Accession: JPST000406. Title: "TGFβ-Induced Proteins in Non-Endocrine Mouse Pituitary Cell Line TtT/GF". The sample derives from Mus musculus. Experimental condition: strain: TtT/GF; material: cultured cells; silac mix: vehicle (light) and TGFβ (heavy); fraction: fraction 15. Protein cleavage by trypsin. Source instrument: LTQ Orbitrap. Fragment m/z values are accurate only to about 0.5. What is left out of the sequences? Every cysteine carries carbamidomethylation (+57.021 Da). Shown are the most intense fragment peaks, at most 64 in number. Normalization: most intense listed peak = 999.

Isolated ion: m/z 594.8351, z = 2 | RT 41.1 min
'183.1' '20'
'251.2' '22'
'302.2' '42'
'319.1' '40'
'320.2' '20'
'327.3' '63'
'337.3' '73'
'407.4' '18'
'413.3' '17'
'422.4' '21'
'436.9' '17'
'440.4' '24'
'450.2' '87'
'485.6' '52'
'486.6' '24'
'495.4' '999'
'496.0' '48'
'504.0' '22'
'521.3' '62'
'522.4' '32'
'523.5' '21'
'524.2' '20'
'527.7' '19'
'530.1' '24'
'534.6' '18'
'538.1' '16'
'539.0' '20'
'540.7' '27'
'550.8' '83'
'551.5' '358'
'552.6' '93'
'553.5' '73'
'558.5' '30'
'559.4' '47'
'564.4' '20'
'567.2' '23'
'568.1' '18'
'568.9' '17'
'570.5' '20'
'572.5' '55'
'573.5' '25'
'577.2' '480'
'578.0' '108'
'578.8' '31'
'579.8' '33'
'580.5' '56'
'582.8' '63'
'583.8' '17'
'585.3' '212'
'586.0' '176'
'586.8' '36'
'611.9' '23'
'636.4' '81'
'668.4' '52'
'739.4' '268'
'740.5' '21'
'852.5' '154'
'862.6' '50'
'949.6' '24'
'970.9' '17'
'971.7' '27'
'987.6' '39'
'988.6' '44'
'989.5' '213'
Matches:
1) AQHLADILSSK(+6.02), secure
Mods: a heavy SILAC label on K11 | Calculated mass: 1187.6606 Da | Share of listed intensity explained: 50% | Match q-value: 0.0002 | Precursor neutral mass: 1187.656 Da | Order not shown by the fragments: S10-K11
Labelled peaks: 183.1 is b2-17 | 319.1 is b3-18 | 327.3 is y3 | 337.3 is b3 | 440.4 is y4 | 450.2 is b4 | 495.4 is y9^2+ | 521.3 is b5 | 559.4 is y10^2+ | 586.0 is p-18^2+ | 636.4 is b6 | 668.4 is y6 | 739.4 is y7 | 740.5 is y7 isotope | 852.5 is y8 | 862.6 is b8 | 949.6 is b9 | 971.7 is y9-18 | 989.5 is y9